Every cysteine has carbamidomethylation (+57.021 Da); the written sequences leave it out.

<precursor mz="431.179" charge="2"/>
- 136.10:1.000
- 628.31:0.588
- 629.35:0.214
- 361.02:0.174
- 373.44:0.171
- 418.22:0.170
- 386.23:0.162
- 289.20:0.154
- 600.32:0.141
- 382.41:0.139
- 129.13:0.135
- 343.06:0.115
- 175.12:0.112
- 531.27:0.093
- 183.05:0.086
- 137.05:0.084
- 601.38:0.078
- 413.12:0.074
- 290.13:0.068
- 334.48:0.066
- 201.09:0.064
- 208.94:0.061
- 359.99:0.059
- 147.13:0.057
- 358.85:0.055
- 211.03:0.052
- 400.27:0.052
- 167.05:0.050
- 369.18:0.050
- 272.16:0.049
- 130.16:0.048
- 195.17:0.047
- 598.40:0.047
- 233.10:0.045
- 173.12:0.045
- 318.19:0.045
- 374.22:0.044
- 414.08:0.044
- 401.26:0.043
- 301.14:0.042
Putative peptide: YS[Phospho]LEGGR (prob. 99%)
Modifications: phosphorylation on S2
Calculated mass: 860.3429 Da
Bonds covered: 4 of 6
Source protein: Ankyrin-2 (ANK2, Q01484)
Observed mass: 860.343 Da
Residues the ladder does not order: Y1-S2
Explained peaks: {"175.12": "y1", "289.20": "y3", "418.22": "y4", "531.27": "y5", "272.16": "y3-17", "400.27": "y4-18", "600.32": "y6-98", "233.10": "b2-98", "382.41": "precursor-98^2"}

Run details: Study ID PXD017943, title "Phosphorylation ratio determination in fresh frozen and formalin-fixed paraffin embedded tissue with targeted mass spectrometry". Material from Homo sapiens was analysed. Mass spectrometer: Orbitrap Fusion Lumos. Expect fragment mass errors of up to 0.5 m/z.